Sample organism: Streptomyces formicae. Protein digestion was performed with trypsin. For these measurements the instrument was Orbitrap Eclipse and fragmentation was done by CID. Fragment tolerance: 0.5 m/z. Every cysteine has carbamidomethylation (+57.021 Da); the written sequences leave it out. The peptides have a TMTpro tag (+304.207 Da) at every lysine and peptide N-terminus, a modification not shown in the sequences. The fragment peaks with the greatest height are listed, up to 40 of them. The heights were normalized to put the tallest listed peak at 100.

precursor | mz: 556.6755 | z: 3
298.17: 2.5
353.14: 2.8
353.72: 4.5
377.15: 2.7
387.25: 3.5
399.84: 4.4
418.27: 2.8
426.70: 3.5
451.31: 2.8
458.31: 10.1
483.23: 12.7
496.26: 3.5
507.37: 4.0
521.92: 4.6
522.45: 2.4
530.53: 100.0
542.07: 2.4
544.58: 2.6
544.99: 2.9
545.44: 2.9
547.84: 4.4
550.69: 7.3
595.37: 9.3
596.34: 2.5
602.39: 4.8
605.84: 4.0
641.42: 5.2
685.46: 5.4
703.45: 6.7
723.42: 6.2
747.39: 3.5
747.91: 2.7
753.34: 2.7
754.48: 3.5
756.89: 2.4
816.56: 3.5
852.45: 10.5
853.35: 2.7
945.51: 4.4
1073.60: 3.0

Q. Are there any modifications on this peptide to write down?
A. No, nothing to report.

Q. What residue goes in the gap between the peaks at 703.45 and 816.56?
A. The match is leucine or isoleucine (L/I): gap 113.11, residue mass 113.08.

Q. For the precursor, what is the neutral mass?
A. Subtract 1.00728 from the m/z and multiply the result by 3: 1667.005 Da.

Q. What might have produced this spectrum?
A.
#1 LLATLEQHALVR [99%]

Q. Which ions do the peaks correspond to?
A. 483.23 [y(8)++] | 852.45 [y(7)+] | 458.31 [y(4)+] | 595.37 [y(5)+] | 703.45 [b(4)+] | 723.42 [y(6)+] | 685.46 [b(4)-H2O+] | 641.42 [b(9)++] | 602.39 [b(3)+] | 945.51 [b(6)+] | 605.84 [b(8)++] | 387.25 [y(3)+] | 426.70 [y(7)++] | 816.56 [b(5)+] | 747.39 [b(11)++] | 1073.60 [b(7)+] | 418.27 [b(1)+] | 853.35 [y(7)+ isotope] | 298.17 [y(5)++] | 596.34 [y(5)+ isotope]

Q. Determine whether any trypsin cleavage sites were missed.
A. Zero.

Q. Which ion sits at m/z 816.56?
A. The ion at m/z 816.56 is b(5)+, corresponding to the first 5 residues (LLATL), charge 1+.

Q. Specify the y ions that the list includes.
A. y3, y4, y5, y6, y7 and y8.